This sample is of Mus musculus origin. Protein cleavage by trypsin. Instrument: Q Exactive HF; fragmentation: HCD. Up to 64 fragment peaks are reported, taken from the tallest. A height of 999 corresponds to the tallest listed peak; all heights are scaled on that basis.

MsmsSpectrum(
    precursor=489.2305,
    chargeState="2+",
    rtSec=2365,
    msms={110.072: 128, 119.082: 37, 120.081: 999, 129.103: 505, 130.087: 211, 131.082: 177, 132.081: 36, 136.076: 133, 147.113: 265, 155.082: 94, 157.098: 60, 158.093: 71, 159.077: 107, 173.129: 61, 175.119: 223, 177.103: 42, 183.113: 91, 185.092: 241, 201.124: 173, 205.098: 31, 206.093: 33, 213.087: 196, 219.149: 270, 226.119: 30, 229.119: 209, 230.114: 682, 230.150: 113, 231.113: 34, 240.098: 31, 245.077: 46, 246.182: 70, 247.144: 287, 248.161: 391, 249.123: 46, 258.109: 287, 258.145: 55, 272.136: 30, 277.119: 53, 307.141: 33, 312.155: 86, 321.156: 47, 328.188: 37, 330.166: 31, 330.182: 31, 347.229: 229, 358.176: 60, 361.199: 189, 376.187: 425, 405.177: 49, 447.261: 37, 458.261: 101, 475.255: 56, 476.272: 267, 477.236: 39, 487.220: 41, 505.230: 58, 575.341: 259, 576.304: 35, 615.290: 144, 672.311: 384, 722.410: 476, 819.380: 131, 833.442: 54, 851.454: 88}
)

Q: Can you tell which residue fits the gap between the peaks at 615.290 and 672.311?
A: The spacing of 57.021 matches glycine (G), whose residue mass is 57.021.

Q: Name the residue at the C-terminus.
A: The residue is arginine (R).

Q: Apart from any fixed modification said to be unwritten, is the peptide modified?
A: The answer is no.

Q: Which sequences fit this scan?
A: SAFGGGYYR (99%)

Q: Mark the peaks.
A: 120.081 = immonium F; 672.311 = y6; 175.119 = y1; 131.082 = a2; 615.290 = y5; 136.076 = immonium Y; 819.380 = y7; 159.077 = b2; 158.093 = y1-NH3; 321.156 = y2-NH3